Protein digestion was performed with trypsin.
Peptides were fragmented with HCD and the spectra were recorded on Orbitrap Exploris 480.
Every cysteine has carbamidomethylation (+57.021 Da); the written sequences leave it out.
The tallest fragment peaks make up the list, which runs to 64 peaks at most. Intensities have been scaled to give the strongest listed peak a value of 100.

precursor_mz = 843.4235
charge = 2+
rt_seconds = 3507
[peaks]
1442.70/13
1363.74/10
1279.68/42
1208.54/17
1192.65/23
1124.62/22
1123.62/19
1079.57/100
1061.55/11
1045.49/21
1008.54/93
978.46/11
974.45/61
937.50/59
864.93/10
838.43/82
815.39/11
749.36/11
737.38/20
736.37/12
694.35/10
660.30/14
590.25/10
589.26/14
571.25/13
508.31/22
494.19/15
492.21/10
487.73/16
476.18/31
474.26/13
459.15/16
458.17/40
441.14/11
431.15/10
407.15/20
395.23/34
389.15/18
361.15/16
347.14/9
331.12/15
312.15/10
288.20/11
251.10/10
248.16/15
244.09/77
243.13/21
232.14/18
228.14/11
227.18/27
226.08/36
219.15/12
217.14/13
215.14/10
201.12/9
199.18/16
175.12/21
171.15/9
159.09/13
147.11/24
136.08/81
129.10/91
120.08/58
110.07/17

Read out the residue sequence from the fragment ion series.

A precursor at m/z 843.4235 with charge 2+ means a neutral mass of 1684.832 Da.

Reading the y ions from the C-terminus, with water plus a proton (19.018) as the start:
y1 147.11: +128.09 = K
y2 248.16: +101.05 = T
y3 395.23: +147.07 = F
y4 508.31: +113.08 = L/I
y6 737.38: +229.07 = possibly D + N (order not shown)
y7 838.43: +101.05 = T
y8 937.50: +99.07 = V
y9 1008.54: +71.04 = A
y10 1079.57: +71.03 = A
y11 1192.65: +113.08 = L/I
y12 1279.68: +87.03 = S
Between the last y ion and the whole peptide (MH+): 406.16 = an unresolved gap

b ladder (N-terminus first), start = proton (1.007):
b2 244.09: +243.08 = possibly D + Q, or E + N, or G + W (order not shown)
b3 407.15: +163.06 = Y
b4 494.19: +87.04 = S

Result: [243.08]YSLAAVT[229.07]LFTK, incomplete where a mass is shown. L is written for L/I.

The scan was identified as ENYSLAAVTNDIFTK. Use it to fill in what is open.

The gap of 243.08 is EN, calculated 243.086.
The gap of 229.07 is ND, calculated 229.070.
The whole peptide comes to 1684.831 Da, against 1684.832 measured.

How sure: 99%
Annotated peaks:
  120.08 imm. F
  129.10 y1-H2O+
  136.08 imm. Y
  147.11 y1+
  201.12 internal SL
  226.08 b2-H2O+
  244.09 b2+
  248.16 y2+
  251.10 internal YS
  331.12 internal TND
  389.15 b3-H2O+
  395.23 y3+
  407.15 b3+
  476.18 b4-H2O+
  494.19 b4+
  508.31 y4+
  589.26 b5-H2O+
  590.25 b5-NH3+
  660.30 b6-H2O+
  737.38 y6+
  838.43 y7+
  937.50 y8+
  1008.54 y9+
  1045.49 b10-H2O+
  1079.57 y10+
  1192.65 y11+
  1279.68 y12+